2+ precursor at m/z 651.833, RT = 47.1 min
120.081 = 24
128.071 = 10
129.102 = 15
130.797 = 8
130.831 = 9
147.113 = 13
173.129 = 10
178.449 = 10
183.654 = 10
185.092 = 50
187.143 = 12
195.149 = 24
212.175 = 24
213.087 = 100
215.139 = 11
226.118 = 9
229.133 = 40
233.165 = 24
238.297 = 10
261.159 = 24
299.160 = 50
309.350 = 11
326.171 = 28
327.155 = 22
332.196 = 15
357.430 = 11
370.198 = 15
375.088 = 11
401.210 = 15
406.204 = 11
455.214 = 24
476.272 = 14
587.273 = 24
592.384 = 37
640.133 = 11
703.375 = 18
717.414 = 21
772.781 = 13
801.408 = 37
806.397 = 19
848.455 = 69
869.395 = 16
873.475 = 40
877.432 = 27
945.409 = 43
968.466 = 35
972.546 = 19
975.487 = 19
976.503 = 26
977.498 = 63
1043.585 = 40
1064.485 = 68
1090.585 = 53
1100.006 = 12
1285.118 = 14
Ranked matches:
- [Delta:H(2)C(2)]-ADLEMQIESLK (moderate)
Assigned peaks: {"147.113": "y1", "476.272": "y4", "717.414": "y6", "848.455": "y7", "977.498": "y8", "1090.585": "y9", "213.087": "b2", "326.171": "b3", "455.214": "b4", "129.102": "y1-H2O", "185.092": "a2"}

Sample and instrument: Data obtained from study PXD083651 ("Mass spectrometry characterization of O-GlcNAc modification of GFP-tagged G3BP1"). Species in the dataset: Homo sapiens and Rattus norvegicus. The protein sample was treated with trypsin for digestion. The peptide ions were fragmented by HCD; the mass spectrometer was Orbitrap Fusion Lumos.